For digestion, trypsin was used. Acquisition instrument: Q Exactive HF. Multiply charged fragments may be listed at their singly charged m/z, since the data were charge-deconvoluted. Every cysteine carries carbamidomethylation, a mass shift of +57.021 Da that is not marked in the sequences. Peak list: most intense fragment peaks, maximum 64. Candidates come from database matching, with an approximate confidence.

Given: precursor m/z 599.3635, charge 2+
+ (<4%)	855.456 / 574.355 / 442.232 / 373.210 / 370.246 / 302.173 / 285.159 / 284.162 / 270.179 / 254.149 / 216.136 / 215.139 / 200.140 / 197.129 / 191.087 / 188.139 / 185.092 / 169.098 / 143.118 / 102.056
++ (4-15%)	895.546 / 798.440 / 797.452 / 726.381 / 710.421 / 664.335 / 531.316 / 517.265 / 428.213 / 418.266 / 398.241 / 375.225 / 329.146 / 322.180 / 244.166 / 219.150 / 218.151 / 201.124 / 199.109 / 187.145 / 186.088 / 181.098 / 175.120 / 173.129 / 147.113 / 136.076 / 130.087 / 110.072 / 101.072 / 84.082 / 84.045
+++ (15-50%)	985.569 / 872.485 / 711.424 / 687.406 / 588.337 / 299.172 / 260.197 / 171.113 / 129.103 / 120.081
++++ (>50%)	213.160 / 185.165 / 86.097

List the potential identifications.
LVLGQVGGVDLK
Chance of being right: 0.99

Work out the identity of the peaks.
147.113 -> y1 +K; 260.197 -> y2 +L; 375.225 -> y3 +D; 531.316 -> y5 +GV; 588.337 -> y6 +G; 687.406 -> y7 +V; 872.485 -> y9 +GQ; 985.569 -> y10 +L; 213.160 -> b2 +LV; 129.103 -> y1-H2O; 130.087 -> y1-NH3; 797.452 -> y8-H2O; 798.440 -> y8-NH3; 855.456 -> y9-NH3; 185.165 -> a2; 143.118 -> internal LG-CO; 171.113 -> internal LG; 186.088 -> internal GQ; 285.159 -> internal GQV; 299.172 -> internal LGQ; 329.146 -> internal GGVD; 398.241 -> internal VLGQ; 84.045 -> immonium Q-NH3; 84.082 -> immonium K-NH3; 86.097 -> immonium L/I; 101.072 -> immonium Q

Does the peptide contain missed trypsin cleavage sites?
It has none.

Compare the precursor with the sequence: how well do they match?
The calculated m/z comes out at 599.3637, for an error of -0.4 ppm.

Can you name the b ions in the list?
b2.